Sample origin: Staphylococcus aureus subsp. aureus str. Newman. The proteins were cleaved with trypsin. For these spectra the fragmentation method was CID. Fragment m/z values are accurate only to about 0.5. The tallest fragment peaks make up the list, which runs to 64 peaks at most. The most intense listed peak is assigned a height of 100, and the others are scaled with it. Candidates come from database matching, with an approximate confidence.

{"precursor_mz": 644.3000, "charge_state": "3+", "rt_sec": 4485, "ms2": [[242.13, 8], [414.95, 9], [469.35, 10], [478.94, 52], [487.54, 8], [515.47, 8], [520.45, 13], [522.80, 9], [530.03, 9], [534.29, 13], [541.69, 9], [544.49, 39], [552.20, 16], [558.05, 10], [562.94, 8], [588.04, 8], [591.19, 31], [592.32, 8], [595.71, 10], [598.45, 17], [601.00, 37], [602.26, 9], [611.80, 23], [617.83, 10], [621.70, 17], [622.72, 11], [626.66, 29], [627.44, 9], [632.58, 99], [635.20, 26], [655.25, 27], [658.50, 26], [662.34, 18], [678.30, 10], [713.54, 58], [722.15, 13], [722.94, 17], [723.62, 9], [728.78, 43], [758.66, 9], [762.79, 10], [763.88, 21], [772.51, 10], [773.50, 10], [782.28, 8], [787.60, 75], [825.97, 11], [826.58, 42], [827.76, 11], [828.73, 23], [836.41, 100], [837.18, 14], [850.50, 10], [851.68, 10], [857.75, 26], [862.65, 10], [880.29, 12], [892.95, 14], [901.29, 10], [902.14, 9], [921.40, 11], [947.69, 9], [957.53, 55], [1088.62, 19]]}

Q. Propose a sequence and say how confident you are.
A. QMSQFSHQMLDEVQSK[Label:13C(6)15N(2)]
Estimated confidence: almost certain, 99%
Next best: nothing close

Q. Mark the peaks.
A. 836.41 -> y14++ | 713.54 -> y6 | 957.53 -> y8 | 478.94 -> b8-H2O++ or y8++ | 728.78 -> y12++ | 826.58 -> y7 | 544.49 -> b9-H2O++ | 601.00 -> b10-H2O++ | 611.80 -> y10++ | 598.45 -> y5 | 827.76 -> y7 isotope | 469.35 -> y4 | 242.13 -> y2 or b2-H2O

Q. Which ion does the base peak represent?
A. The signal at m/z 836.41 corresponds to y14++, namely the last 14 residues (SQFSHQMLDEVQSK), charge 2+.